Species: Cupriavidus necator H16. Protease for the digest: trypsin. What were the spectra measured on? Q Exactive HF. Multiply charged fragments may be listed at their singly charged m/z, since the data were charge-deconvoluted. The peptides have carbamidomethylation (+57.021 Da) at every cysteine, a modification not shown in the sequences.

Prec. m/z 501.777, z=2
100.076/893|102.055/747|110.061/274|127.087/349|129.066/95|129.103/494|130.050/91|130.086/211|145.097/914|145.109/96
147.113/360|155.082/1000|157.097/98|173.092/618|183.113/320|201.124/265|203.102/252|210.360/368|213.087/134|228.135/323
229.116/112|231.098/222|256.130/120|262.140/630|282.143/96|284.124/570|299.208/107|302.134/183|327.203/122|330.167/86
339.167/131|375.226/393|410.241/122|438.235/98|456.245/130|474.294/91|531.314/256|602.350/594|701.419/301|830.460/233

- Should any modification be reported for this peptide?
  No reportable modification.

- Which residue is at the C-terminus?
  Lysine, K.

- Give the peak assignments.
  147.113 [y1], 262.140 [y2], 375.226 [y3], 474.294 [y4], 531.314 [y5], 602.350 [y6], 701.419 [y7], 830.460 [y8], 173.092 [b2], 302.134 [b3], 129.103 [y1-H2O], 130.086 [y1-NH3], 155.082 [b2-H2O], 284.124 [b3-H2O], 145.097 [a2], 129.066 [int(AG)], 157.097 [int(GV)], 201.124 [int(EV-CO)], 203.102 [int(TE-CO)], 213.087 [int(TE-H2O)], 228.135 [int(VAG)], 229.116 [int(EV)], 231.098 [int(TE)], 327.203 [int(VAGV)], 330.167 [int(TEV)], 102.055 [imm E]

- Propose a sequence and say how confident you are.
  ATEVAGVIDK
P(correct): 99%

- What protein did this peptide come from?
  H-NS histone family protein (H16_B2256, Q0JYY6), residues 23 to 32.

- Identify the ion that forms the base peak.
  The ion b2-H2O gives the peak at m/z 155.082; it corresponds to the first 2 residues (AT), charge 1+ after loss of water.

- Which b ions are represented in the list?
  b2 and b3.

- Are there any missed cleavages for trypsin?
  Zero missed sites.